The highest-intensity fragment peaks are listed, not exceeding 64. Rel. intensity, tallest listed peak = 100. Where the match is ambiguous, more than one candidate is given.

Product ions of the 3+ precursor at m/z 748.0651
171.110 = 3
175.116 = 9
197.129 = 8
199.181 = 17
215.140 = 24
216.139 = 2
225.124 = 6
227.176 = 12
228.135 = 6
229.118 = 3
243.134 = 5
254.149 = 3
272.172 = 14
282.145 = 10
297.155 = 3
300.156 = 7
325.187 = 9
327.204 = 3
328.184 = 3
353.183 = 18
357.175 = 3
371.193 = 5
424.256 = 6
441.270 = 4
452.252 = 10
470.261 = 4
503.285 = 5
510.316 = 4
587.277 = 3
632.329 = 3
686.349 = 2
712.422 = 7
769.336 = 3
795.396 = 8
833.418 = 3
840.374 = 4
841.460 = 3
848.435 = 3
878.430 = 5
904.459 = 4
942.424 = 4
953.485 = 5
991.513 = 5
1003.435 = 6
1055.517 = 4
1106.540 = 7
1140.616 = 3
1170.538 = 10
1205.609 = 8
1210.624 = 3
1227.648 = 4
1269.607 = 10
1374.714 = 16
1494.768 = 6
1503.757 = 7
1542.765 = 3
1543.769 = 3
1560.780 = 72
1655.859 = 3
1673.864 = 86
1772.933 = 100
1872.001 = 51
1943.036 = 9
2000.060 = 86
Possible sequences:
#1 EIGAVVLGEFSGIEEGQPVRR, probability 0.99
Monoisotopic mass: 2241.1753 Da; Bond coverage: 13 of 20; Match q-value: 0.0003; Source protein: ATP synthase subunit alpha (atpA, A0ABY3Z0A8); Neutral mass: 2241.173 Da; Residues the ladder does not order: E1-I2, G12-E14, G16-R20
Assignments: y1 = 175.116 | y6 = 712.422 | y7 = 841.460 | y10 = 1140.616 | y11 = 1227.648 | y12 = 1374.714 | y13 = 1503.757 | y14 = 1560.780 | y15 = 1673.864 | y16 = 1772.933 | y17 = 1872.001 | y18 = 1943.036 | y19 = 2000.060 | b2 = 243.134 | b3 = 300.156 | b4 = 371.193 | b5 = 470.261 | y4-NH3 = 510.316 | y8-NH3 = 953.485 | y11-NH3 = 1210.624 | y14-H2O = 1542.765 | y15-H2O = 1655.859 | b2-H2O = 225.124 | b3-H2O = 282.145 | b4-H2O = 353.183 | b5-H2O = 452.252 | a2 = 215.140 | int(PV) = 197.129 | int(GAV) = 228.135 | int(QPV) = 325.187 | int(GAVV) = 327.204 | y14-H2O M+1 = 1543.769

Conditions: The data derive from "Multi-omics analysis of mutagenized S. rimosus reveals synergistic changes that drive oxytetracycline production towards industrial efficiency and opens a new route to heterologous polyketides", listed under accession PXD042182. Sample from Streptomyces rimosus subsp. rimosus. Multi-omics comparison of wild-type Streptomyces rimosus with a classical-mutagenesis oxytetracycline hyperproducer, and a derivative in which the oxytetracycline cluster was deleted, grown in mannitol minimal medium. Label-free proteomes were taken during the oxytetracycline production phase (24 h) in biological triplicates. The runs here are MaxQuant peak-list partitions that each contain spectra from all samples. Sample details: material: cells. Proteins were digested with trypsin. What were the spectra measured on? Q Exactive HF. Note that fragments of known charge are reported as if singly charged.